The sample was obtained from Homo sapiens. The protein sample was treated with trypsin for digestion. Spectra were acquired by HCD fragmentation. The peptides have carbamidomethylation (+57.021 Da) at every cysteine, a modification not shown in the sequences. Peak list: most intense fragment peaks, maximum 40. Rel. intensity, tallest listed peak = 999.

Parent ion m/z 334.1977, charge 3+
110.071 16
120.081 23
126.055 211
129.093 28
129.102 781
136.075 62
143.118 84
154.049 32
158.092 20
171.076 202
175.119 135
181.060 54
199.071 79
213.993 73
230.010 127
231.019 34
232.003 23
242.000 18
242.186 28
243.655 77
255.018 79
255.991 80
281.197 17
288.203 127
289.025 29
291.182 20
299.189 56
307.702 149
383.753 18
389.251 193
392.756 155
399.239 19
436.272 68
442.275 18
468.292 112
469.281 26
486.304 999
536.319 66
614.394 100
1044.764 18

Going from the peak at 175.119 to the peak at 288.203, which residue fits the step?
The interval measures 113.084 and matches leucine or isoleucine (L/I), residue mass 113.084.

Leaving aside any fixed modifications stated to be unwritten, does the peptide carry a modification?
None.

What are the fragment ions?
| m/z | ion |
|---|---|
| 158.092 | y1-17 |
| 175.119 | y1 |
| 199.071 | b2-18 |
| 242.186 | LK internal |
| 243.655 | y4^2 |
| 288.203 | y2 |
| 291.182 | y8^3 |
| 299.189 | y5-17^2 |
| 307.702 | y5^2 |
| 383.753 | y7-18^2 |
| 389.251 | y3 |
| 392.756 | y7^2 |
| 436.272 | y8^2 |
| 468.292 | y4-18 |
| 469.281 | y4-17 |
| 486.304 | y4 |
| 614.394 | y5 |

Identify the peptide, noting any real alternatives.
ESGLKPTLR (99%)